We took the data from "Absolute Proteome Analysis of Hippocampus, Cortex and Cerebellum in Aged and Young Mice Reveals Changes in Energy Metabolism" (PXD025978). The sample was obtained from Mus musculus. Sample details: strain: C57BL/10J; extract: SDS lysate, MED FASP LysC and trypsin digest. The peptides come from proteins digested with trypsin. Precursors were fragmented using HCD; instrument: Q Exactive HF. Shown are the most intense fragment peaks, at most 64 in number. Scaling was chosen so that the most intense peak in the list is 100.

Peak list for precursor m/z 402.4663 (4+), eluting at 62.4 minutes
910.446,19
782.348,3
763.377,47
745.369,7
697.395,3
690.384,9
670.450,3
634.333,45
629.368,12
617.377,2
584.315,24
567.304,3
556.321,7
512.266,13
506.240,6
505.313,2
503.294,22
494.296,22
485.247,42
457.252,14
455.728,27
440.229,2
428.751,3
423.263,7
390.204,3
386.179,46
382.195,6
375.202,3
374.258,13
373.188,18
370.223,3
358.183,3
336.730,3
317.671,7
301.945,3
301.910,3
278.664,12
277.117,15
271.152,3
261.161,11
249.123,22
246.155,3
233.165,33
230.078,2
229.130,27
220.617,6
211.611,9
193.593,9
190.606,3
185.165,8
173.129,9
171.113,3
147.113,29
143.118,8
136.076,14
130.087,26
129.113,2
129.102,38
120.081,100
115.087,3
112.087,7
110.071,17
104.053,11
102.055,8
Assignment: DNRVVLFEMEARK (confidence 99%)
Mods: none
Theoretical neutral mass: 1605.8297 Da
Precursor mass error: +4.0 ppm
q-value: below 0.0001
Protein's organism: Mus musculus
Measured neutral mass: 1605.836 Da
Stretches of unproven order: D1-N2, E10-R12
Interpreted peaks: y(1) = 147.113, y(4) = 503.294, y(5) = 634.333, y(5)²⁺ = 317.671, y(6) = 763.377, y(6)²⁺ = 382.195, y(7) = 910.446, y(7)²⁺ = 455.728, y(8)²⁺ = 512.266, b(2) = 230.078, b(3) = 386.179, b(3)²⁺ = 193.593, b(4) = 485.247, b(5) = 584.315, b(6) = 697.395, y(1)-H2O = 129.102, y(1)-NH3 = 130.087, y(6)-H2O = 745.369, y(6)-H2O²⁺ = 373.188, a(3) = 358.183, a(4) = 457.252, a(5) = 556.321, int. LF-CO = 233.165, int. FE-CO = 249.123, int. LF = 261.161, int. NR = 271.152, int. FE = 277.117, int. NRV = 370.223, int. LFE = 390.204, imm E = 102.055, imm M = 104.053, imm R-NH3 = 112.087, imm F = 120.081, imm R = 129.113